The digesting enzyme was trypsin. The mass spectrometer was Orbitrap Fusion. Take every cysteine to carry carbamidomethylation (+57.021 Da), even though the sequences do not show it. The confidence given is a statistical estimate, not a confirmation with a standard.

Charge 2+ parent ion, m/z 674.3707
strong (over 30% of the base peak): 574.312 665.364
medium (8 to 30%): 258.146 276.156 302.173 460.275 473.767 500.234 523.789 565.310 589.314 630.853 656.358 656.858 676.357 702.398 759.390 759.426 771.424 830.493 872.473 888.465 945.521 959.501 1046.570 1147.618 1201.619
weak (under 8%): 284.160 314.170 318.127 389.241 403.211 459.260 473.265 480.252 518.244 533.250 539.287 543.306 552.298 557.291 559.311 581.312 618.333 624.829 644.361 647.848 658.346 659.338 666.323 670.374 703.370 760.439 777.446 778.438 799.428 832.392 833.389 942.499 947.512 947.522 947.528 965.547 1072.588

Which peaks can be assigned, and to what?
276.156 (y2) | 389.241 (y3) | 460.275 (y4) | 589.314 (y5) | 702.398 (y6) | 830.493 (y7) | 945.521 (y8) | 473.265 (y8²⁺) | 1046.570 (y9) | 523.789 (y9²⁺) | 1147.618 (y10) | 574.312 (y10²⁺) | 630.853 (y11²⁺) | 302.173 (b3) | 518.244 (b5) | 759.426 (b7) | 888.465 (b8) | 959.501 (b9) | 480.252 (b9²⁺) | 1072.588 (b10) | 1201.619 (b11) | 258.146 (y2-H2O) | 565.310 (y10-H2O²⁺) | 284.160 (b3-H2O) | 500.234 (b5-H2O) | 665.364 (parent-H2O²⁺) | 314.170 (int. IEA) | 318.127 (int. TTD)

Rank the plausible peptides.
SLTTDKIEAIEK
ID confidence: very strong, 99%

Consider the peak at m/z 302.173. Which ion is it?
m/z 302.173 corresponds to b3, i.e. the first 3 residues (SLT), charge 1+.

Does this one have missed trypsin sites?
missed=1; after K6.

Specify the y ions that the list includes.
y2, y3, y4, y5, y6, y7, y8, y9, y10 and y11.